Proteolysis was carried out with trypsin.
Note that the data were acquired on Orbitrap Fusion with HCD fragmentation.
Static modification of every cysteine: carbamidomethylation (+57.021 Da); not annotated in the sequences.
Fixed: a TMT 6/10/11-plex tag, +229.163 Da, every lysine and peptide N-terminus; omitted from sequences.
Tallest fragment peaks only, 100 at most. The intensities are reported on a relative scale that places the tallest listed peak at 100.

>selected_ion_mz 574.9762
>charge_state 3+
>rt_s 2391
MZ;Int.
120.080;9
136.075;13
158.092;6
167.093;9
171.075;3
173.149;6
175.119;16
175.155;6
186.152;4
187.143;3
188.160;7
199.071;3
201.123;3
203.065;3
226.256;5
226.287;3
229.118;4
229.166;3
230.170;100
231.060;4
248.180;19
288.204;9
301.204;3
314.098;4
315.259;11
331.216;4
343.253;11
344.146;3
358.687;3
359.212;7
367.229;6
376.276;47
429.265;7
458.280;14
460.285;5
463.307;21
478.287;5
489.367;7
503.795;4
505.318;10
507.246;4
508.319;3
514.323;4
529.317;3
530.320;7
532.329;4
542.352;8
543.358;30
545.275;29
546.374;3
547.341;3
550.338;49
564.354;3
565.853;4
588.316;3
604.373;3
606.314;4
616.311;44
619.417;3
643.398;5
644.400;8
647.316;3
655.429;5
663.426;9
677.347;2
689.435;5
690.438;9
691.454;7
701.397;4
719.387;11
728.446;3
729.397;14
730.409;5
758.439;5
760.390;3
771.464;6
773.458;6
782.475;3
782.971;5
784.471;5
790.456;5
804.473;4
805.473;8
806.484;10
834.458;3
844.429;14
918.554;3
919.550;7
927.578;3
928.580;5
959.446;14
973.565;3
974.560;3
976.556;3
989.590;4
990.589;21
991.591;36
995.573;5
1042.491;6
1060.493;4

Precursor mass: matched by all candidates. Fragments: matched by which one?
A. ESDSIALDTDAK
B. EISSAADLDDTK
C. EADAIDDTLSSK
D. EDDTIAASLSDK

Best fit: C

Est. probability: 0.99
Fragment annotation: intact tag 230.170, y3 550.338, y1 376.276, b4 616.311, b3 545.275, y2 463.307, b7 959.446, b5 729.397, b6 844.429, y4 663.426, b1 359.212, b8-H2O 1042.491, a5 701.397, y3-H2O 532.329, b8 1060.493, a1 331.216, internal-IDD 344.146, a4 588.316